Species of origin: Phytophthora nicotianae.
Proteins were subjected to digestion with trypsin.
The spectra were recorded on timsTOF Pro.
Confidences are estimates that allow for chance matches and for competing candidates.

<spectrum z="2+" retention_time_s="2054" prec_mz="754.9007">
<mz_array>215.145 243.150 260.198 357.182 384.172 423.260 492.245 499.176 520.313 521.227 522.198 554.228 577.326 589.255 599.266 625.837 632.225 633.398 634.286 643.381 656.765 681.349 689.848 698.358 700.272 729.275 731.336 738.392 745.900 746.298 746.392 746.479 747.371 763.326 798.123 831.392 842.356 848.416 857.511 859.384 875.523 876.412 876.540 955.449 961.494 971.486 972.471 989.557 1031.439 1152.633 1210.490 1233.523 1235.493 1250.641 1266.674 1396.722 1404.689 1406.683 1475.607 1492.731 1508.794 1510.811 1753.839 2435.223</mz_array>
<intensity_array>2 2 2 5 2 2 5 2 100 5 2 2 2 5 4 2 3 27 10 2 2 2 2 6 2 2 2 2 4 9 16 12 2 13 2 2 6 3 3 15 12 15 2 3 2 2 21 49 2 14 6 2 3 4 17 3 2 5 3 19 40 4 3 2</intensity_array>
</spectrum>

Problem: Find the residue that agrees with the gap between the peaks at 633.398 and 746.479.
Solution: A difference of 113.081 is observed; it matches leucine or isoleucine (L/I), residue mass 113.084.

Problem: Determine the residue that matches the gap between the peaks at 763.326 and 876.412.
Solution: The spacing comes out at 113.086. That corresponds to leucine or isoleucine (L/I), residue mass 113.084.

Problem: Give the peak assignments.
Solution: 260.198: y2 | 423.260: y3 | 520.313: y4 | 633.398: y5 | 746.479: y6 | 875.523: y7 | 989.557: y8 | 1152.633: y9 | 1266.674: y10 | 698.358: y11^2+ | 357.182: b3 | 634.286: b5 | 763.326: b6 | 876.412: b7 | 857.511: y7-18 | 689.848: y11-17^2+ | 746.298: b6-17 | 859.384: b7-17 | 971.486: b8-18 | 972.471: b8-17 | 848.416: a7 | 745.900: prec-18^2+ | 746.392: prec-17^2+ | 1508.794: prec

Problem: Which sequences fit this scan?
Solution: IENYNELIPYLK
How sure: 99%

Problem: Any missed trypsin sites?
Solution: No, none.

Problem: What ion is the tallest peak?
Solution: m/z 520.313 is assigned as y4, that is, the last 4 residues (PYLK), charge 1+.